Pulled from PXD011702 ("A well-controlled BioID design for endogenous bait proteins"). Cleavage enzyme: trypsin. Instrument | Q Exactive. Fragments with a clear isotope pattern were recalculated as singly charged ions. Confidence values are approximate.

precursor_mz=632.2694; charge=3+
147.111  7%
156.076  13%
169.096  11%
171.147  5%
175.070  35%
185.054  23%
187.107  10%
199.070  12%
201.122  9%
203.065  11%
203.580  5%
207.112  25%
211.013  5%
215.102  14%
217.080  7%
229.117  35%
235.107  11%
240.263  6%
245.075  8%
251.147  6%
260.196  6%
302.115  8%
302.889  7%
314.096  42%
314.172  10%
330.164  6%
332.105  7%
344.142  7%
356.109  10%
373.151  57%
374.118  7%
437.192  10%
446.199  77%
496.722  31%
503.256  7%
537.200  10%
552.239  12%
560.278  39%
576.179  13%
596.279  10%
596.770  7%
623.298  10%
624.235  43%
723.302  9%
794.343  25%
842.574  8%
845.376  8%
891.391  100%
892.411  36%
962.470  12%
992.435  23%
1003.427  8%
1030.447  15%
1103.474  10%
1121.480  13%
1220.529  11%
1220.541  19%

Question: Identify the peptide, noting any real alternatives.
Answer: DSEEDVVETPAVSHDEH (very strong, 99%)

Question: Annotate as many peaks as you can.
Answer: y1 156.076 | internal PA 169.096 | a2 175.070 | b2-H2O 185.054 | internal VS 187.107 | internal SE-H2O 199.070 | internal VE-CO 201.122 | b2 203.065 | internal DV 215.102 | internal SE 217.080 | internal VE 229.117 | internal ED 245.075 | b3-H2O 314.096 | internal DVV 314.172 | internal VET 330.164 | b3 332.105 | internal EDV 344.142 | internal EED-H2O 356.109 | internal EED 374.118 | y8-H2O^2 437.192 | y8^2 446.199 | y9^2 496.722 | y4 537.200 | y10-H2O^2 552.239 | b5 576.179 | y5 624.235 | y6 723.302 | y7 794.343 | y8 891.391 | y9 992.435 | y10-H2O 1103.474 | y10 1121.480 | y11 1220.541